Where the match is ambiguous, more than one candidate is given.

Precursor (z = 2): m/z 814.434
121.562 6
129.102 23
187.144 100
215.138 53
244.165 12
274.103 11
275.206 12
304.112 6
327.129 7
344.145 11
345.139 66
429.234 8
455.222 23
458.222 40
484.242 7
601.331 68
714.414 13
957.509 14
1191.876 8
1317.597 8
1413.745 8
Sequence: TIVDELNELPNDKK
Certainty: 0.90
Mods: none
Formula: C70H118N18O26
Calculated mass: 1626.8465 Da
Bond coverage: 6 of 13
Protein: EMP1 trafficking protein-7 (PTP7, O97336)
Position in protein: 161-174
Stretches of unproven order: T1-I2, V3-D4, E5-L6, N7-E8, P10-D12
Labelled peaks: 275.21 -> y2; 601.33 -> y5; 714.41 -> y6; 957.51 -> y8; 1413.75 -> y12; 215.14 -> b2; 429.23 -> b4; 129.10 -> y1-H2O; 187.14 -> a2; 327.13 -> int PND; 344.15 -> int VDE; 455.22 -> int PNDK

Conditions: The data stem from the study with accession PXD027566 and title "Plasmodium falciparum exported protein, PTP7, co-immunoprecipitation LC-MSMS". Derived from Plasmodium falciparum 3D7. Sample conditions: material: infected red blood cells, mid-trophozoite stage; genotype: PTP7-GFP endogenous tag; treatment: GFP-Trap pull-down of PTP7-GFP; time: mid-trophozoite stage; medium: RPMI 1640 with human serum and AlbuMAX II, human red blood cells; extract: co-immunoprecipitation eluate (GFP-Trap). Protease used: trypsin. MS/MS acquired on Q Exactive HF.